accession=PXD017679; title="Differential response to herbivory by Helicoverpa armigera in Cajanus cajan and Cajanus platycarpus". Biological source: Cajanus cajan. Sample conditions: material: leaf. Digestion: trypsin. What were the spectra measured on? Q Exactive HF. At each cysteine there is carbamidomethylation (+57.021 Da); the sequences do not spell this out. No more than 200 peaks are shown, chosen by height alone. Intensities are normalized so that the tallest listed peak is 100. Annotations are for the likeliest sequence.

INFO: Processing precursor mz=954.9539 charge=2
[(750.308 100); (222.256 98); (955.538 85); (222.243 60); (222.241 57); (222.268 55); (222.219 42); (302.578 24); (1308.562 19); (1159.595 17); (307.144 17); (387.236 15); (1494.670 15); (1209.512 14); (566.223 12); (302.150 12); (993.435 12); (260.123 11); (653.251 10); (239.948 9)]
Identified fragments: y_2 at 307.14, y_5 at 566.22, y_6 at 653.25, y_7 at 750.31, y_9 at 993.44, y_11 at 1209.51, y_12 at 1308.56, y_14 at 1494.67, b_3 at 302.15, b_11 at 1159.60
Potential peptides:
1) FPGLSVVTDKDPSSGDCK, high, 99%
Mods: only the fixed ones; Precursor error: -0.1 ppm; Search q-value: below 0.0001; Protein: glucan endo-1,3-beta-D-glucosidase (KK1_038103, A0A151RD42); Taxon: Cajanus cajan; Measured neutral mass: 1907.893 Da